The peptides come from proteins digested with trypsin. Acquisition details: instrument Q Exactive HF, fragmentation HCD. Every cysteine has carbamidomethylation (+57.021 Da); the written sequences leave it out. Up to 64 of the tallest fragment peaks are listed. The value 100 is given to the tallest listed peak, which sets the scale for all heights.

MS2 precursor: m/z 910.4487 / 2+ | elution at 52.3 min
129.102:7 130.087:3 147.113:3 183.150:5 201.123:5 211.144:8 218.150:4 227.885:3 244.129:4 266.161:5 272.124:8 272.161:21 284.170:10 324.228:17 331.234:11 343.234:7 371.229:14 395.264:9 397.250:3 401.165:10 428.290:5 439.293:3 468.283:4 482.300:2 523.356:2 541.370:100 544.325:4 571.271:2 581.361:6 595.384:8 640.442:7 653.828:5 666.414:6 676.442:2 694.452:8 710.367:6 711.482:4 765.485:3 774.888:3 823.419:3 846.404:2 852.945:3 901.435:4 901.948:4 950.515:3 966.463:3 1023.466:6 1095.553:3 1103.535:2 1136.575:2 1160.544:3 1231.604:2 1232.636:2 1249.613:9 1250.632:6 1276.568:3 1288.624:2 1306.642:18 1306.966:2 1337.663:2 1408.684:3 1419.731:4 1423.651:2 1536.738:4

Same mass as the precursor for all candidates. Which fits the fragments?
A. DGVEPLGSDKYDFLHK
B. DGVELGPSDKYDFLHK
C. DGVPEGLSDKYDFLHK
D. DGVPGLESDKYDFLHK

Choice B (DGVELGPSDKYDFLHK).

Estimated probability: 0.99
Peak annotations:
y1 147.113
y2 284.170
y3 397.250
y4 544.325
y7 950.515
y10 1249.613
y11 1306.642
y11++ 653.828
y12 1419.731
y12++ 710.367
y13++ 774.888
y15++ 852.945
b3 272.124
b4 401.165
b6 571.271
b12 1276.568
b13 1423.651
b14 1536.738
y1-H2O 129.102
y1-NH3 130.087
y2-H2O 266.161
y10-H2O 1231.604
y11-H2O 1288.624
a3 244.129
prec-H2O++ 901.435
prec-NH3++ 901.948